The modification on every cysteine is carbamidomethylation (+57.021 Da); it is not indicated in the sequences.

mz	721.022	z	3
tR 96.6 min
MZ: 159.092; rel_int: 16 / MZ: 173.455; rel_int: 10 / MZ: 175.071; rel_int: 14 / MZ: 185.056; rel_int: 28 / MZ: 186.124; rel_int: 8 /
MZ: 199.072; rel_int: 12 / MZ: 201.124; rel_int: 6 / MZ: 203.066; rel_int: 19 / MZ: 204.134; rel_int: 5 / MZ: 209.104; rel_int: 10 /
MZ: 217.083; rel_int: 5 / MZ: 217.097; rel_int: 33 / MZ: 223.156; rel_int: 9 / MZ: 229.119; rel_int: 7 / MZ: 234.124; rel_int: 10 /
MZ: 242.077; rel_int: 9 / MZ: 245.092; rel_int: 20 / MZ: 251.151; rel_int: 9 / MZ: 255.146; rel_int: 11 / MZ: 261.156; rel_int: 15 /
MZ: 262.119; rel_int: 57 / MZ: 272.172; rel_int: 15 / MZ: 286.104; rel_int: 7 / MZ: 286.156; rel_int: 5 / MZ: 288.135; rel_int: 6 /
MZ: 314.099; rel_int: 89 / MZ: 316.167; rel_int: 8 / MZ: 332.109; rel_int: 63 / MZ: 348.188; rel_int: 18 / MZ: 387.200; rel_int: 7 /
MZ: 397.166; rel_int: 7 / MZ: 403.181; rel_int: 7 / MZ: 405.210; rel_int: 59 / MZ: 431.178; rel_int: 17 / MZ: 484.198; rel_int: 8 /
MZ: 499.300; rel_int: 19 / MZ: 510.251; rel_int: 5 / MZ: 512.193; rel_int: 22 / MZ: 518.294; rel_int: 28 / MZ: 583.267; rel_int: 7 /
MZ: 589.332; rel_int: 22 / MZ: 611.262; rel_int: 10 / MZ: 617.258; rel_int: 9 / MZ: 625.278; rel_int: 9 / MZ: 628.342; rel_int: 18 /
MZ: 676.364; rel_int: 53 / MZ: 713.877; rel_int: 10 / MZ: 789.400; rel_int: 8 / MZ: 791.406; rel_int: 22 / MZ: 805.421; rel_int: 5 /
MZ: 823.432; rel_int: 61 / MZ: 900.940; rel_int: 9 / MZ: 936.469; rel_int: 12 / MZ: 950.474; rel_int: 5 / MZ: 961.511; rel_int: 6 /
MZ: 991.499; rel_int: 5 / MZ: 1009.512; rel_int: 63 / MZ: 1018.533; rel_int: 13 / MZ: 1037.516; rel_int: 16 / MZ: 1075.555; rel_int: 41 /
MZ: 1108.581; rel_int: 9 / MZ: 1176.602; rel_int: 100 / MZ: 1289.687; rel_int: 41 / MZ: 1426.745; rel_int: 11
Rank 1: FNVN(+0.98)GMAHITGGGLYENLPR (prob. 0.95)
Calculated monoisotopic mass: 2160.0422 Da
Share of listed intensity explained: 33%
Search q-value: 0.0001
Taxon: Fusobacterium nucleatum
Precursor neutral mass: 2160.044 Da
Peaks accounted for: 234.124 is a2, 245.092 is b2-NH3, 255.146 is y2-NH3, 262.119 is b2, 272.172 is y2, 387.200 is y6-H2O(2+), 397.166 is int GMAH, 499.300 is y4, 628.342 is y5, 713.877 is y13(2+), 791.406 is y6, 900.940 is y17(2+), 950.474 is y18(2+), 961.511 is y8, 1018.533 is y9, 1075.555 is y10, 1176.602 is y11, 1289.687 is y12, 1426.745 is y13

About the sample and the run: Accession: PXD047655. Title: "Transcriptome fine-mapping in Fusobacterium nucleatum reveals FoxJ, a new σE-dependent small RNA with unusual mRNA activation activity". The specimen is from Fusobacterium nucleatum subsp. nucleatum ATCC 23726. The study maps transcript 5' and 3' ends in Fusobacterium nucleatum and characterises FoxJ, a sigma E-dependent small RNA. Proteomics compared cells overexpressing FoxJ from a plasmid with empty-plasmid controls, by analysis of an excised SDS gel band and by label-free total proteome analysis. Experimental condition: strain: ATCC 23726; material: cells; genome: NZ_CP028109.1. Cleaved with trypsin. The measurements used Orbitrap Fusion as the mass spectrometer and HCD for fragmentation.